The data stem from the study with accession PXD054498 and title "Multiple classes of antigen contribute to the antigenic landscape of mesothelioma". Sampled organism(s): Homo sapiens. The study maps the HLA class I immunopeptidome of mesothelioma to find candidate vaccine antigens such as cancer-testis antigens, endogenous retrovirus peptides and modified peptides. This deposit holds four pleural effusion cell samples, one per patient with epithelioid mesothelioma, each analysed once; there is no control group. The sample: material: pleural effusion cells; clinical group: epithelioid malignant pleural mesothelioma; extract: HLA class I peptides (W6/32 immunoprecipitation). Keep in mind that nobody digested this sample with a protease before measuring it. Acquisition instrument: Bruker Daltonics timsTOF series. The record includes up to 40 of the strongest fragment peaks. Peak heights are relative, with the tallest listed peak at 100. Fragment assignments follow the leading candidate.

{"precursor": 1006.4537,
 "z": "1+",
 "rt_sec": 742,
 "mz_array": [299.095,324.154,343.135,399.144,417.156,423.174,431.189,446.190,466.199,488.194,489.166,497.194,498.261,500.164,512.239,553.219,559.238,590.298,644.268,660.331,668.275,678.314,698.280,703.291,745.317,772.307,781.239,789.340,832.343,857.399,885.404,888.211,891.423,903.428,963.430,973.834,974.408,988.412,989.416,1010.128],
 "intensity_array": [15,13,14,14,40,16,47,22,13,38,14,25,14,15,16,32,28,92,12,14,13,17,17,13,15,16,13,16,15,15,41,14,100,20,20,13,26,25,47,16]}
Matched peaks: 590.30 [y5] | 891.42 [y8] | 417.16 [b4] | 488.19 [b5] | 559.24 [b6] | 745.32 [b7] | 832.34 [b8] | 399.14 [b4-H2O] | 989.42 [precursor-NH3]
Peptide: DATEAAWSR (0.99)
Modifications: none; Mass error: -5.1 ppm; Explained intensity: 40%; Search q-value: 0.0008; Protein's organism: Homo sapiens